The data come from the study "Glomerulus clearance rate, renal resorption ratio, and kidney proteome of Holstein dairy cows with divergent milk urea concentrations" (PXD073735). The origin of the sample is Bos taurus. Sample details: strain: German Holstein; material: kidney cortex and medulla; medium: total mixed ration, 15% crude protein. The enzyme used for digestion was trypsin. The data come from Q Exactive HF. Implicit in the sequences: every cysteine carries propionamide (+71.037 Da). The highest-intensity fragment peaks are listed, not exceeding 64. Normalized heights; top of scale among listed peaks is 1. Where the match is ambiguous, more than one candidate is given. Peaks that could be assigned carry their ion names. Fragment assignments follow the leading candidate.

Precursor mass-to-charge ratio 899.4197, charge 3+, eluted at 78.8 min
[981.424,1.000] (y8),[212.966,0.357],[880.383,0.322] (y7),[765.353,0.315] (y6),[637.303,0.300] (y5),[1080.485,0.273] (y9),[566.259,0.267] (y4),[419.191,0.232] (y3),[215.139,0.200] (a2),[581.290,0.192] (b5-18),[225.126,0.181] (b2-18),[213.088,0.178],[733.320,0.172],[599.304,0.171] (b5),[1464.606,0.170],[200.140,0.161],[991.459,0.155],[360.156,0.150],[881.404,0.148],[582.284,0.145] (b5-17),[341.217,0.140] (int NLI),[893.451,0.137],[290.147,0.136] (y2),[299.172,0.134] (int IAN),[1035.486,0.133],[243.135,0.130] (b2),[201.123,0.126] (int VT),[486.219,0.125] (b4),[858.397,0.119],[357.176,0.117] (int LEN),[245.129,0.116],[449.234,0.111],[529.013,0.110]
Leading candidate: ELENLIANLGTGDEM[+15.9949]VTDQAFEDR (probable, 90%)
Mods: oxidation on M15 | Theoretical neutral mass: 2695.2283 Da | Intensity explained: 67% | Backbone bonds with an ion: 11 of 23 | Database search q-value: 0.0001 | Source protein: Laminin subunit gamma-1 (LAMC1, F1MD77) | Neutral mass: 2695.237 Da